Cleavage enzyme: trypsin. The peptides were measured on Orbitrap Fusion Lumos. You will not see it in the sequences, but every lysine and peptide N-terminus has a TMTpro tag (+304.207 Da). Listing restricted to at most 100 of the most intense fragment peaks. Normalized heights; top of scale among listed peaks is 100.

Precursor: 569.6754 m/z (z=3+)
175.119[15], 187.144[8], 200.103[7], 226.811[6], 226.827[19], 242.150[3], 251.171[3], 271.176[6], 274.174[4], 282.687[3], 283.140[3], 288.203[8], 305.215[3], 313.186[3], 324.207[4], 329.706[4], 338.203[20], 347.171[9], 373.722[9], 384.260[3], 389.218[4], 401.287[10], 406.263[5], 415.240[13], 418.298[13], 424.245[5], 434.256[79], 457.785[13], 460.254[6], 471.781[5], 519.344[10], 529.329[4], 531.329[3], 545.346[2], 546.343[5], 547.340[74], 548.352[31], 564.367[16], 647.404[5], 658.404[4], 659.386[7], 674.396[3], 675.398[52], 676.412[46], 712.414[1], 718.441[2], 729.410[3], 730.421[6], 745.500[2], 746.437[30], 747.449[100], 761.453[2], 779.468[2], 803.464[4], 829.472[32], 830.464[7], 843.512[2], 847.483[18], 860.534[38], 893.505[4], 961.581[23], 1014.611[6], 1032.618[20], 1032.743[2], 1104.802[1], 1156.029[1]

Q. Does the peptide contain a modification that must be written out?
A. Negative.

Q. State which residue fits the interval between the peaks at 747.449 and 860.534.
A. A difference of 113.085 is observed; it matches leucine or isoleucine (L/I), residue mass 113.084.

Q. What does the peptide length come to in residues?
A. 12 residues long.

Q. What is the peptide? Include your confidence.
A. EIQATIAQFLIR
Conf.: 0.95

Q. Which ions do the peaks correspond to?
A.
175.119  y1
200.103  internal QA
242.150  internal IQ
271.176  y2-NH3
288.203  y2
305.215  whole tag
313.186  internal IQA
347.171  internal AQF
384.260  y3-NH3
389.218  internal QFL
401.287  y3
406.263  a1
434.256  b1
460.254  internal IAQF
519.344  a2
529.329  b2-H2O
531.329  y4-NH3
547.340  b2
548.352  y4
647.404  a3
659.386  y5-NH3
675.398  b3
676.412  y5
718.441  a4
729.410  b4-NH3
730.421  y6-NH3
746.437  b4
747.449  y6
829.472  b5-H2O
830.464  b5-NH3
843.512  y7-NH3
847.483  b5
860.534  y7
961.581  y8
1014.611  y9-H2O
1032.618  y9

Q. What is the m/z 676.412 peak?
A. The ion observed at m/z 676.412 is y5. It represents the last 5 residues (QFLIR), charge 1+.

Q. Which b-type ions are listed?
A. b1, b2, b3, b4 and b5.

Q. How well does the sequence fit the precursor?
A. Theoretical m/z 569.6757; mass error -0.5 ppm.

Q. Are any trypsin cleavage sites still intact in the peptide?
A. Missed cleavages: none.